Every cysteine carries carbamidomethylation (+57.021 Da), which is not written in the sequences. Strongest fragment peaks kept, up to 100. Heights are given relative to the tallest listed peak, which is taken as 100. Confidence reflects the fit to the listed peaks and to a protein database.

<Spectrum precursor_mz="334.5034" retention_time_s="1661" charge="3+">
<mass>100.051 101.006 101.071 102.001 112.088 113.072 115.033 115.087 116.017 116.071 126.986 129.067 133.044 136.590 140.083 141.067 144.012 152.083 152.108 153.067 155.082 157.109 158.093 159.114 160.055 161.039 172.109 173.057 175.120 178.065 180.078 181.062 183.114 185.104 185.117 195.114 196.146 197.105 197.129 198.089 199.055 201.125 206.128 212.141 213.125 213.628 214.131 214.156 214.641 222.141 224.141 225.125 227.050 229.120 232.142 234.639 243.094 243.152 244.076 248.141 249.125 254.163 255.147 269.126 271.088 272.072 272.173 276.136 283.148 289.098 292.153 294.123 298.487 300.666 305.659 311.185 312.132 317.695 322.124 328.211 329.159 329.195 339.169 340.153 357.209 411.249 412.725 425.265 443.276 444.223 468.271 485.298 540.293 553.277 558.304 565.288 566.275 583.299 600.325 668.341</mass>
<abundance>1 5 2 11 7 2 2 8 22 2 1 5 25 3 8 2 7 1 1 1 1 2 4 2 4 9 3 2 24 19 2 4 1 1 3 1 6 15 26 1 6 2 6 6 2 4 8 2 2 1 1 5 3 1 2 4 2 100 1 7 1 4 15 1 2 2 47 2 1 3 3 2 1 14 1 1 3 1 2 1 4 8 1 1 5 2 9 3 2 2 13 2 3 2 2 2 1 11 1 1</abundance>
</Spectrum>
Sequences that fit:
  CQLDGRPR	99%
Molecular formula: C39H68N16O13S
Calculated mass: 1000.4872 Da
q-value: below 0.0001
Protein: Small ribosomal subunit protein uS14 (rpsN, Q8RIG9)
Location: 58-65
Observed mass: 1000.488 Da
Ion assignments:
101.071  immonium Q
112.088  immonium R-NH3
133.044  a1
136.590  y2++
157.109  y1-H2O
158.093  y1-NH3
173.057  internal-DG
175.120  y1
201.125  internal-LD-CO
206.128  y3-NH3++
214.131  internal-GR
214.641  y3++
229.120  internal-LD
234.639  y4-NH3++
243.152  y4++
254.163  y2-H2O
255.147  y2-NH3
271.088  b2-H2O
272.072  b2-NH3
272.173  y2
289.098  b2
292.153  y5-NH3++
300.666  y5++
311.185  internal-GRP
329.159  internal-DGR
357.209  y6++
411.249  y3-NH3
412.725  y7-NH3++
468.271  y4-NH3
485.298  y4
583.299  y5-NH3
600.325  y5

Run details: The sample was obtained from Fusobacterium nucleatum subsp. nucleatum ATCC 23726. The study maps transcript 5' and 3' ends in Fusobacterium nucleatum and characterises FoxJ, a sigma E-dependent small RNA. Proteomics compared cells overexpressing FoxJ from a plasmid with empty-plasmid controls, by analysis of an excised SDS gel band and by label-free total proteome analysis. Recorded for this sample: strain: ATCC 23726; material: cells; genome: NZ_CP028109.1. The protease here was trypsin. Fragmentation: HCD; instrument: Orbitrap Fusion.